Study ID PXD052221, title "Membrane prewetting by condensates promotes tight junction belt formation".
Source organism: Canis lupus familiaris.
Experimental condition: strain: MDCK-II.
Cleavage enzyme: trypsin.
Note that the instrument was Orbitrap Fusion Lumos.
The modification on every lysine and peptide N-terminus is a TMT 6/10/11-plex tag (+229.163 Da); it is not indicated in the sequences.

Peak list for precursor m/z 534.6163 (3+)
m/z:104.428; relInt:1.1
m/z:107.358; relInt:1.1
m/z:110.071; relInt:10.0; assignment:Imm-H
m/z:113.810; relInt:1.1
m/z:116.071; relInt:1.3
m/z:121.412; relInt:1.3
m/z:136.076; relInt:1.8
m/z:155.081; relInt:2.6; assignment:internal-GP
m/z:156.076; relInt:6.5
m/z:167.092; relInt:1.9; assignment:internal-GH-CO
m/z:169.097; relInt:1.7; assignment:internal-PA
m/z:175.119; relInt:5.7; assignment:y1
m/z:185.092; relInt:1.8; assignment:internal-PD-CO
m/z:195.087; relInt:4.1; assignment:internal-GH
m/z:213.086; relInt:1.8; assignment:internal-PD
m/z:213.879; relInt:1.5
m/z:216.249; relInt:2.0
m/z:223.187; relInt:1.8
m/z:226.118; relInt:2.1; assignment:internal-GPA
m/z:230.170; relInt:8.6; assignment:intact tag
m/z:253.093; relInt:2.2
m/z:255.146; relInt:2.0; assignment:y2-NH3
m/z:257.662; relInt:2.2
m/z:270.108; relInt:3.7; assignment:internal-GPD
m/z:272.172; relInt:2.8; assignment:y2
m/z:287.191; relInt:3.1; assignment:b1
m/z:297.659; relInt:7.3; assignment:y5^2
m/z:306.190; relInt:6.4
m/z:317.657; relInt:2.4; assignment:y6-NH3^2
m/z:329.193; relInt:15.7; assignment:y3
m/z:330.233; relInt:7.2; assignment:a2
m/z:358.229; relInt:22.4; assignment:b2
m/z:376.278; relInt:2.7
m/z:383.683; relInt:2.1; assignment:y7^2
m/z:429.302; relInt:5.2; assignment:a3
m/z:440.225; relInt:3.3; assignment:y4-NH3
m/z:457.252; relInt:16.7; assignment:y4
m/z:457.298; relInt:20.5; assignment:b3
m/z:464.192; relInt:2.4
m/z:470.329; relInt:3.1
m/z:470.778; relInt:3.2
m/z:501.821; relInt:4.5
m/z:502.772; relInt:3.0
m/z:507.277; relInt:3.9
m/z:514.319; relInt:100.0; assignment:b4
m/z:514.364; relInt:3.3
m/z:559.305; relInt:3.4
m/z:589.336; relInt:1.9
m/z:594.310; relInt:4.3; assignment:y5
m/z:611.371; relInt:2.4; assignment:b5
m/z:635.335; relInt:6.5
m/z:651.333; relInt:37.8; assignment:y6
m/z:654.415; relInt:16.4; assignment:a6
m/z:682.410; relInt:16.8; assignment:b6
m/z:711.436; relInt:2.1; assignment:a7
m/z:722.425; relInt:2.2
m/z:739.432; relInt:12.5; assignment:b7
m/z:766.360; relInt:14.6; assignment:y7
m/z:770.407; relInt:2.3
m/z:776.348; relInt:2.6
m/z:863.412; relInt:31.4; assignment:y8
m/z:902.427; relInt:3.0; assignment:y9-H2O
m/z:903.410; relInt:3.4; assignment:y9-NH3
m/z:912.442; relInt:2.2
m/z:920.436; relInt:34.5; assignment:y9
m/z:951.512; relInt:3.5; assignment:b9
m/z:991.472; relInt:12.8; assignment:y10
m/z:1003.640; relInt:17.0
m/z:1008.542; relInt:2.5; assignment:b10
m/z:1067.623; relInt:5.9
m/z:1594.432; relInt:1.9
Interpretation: GAVGPAGPDGHQGPR
Est. probability: 0.99
Formula: C65[13C]4H109N22[15N]O21 | Calculated monoisotopic mass: 1600.8273 Da | Mass error: -0.1 ppm | Bond coverage: 14 of 14 | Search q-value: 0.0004 | Source protein: Collagen alpha-1(XVII) chain (COL17A1, Q9N281) | Organism: Canis lupus